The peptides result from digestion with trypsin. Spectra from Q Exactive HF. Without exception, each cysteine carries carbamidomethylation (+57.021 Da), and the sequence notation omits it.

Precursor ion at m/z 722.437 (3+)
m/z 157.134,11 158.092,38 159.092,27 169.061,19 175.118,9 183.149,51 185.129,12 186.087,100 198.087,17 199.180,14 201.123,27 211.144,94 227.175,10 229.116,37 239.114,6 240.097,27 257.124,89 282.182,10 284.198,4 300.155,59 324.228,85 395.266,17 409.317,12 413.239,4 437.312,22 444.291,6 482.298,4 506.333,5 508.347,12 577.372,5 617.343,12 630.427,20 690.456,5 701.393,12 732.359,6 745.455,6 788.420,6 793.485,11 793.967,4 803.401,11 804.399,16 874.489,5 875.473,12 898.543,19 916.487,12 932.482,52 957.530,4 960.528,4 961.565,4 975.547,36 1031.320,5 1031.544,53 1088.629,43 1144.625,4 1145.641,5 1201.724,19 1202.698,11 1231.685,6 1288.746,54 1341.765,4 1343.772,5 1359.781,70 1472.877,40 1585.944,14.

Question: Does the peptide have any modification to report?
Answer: No modifications to list.

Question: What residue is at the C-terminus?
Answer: Lysine, K.

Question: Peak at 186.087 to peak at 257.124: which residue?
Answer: The gap is 71.037, which matches alanine (A), residue mass 71.037.

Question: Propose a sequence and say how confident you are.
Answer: NAALPLLIASLLTEDRLTLK (confidence 99%)

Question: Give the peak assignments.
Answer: 186.087 -> b2, 211.144 -> LP internal, 257.124 -> b3, 324.228 -> LPL internal, 1359.781 -> y12, 1288.746 -> y11, 183.149 -> LP-CO internal, 1088.629 -> y9, 1472.877 -> y13, 158.092 -> a2, 975.547 -> y8, 201.123 -> SL internal, 240.097 -> b3-NH3, 437.312 -> LPLL internal, 630.427 -> y5, 1201.724 -> y10, 898.543 -> y16^2+, 169.061 -> b2-NH3, 395.266 -> ALPL internal, 199.180 -> LL-CO internal, 1585.944 -> y14, 185.129 -> AL internal, 508.347 -> PLLIA internal, 793.485 -> y14^2+, 157.134 -> AL-CO internal, 227.175 -> LL internal, 282.182 -> ALP internal, 745.455 -> y6, 239.114 -> b3-H2O, 874.489 -> y7, 1341.765 -> y12-H2O, 957.530 -> y8-H2O
Probable second peptide in the scan: DIAIVGSSGAELGVR (2+, m/z 722.39): 175.118 -> y1, 229.116 -> b2, 300.155 -> b3, 413.239 -> b4, 444.291 -> y4, 701.393 -> y7, 788.420 -> y8, 932.482 -> y10, 1031.544 -> y11, 1144.625 -> y12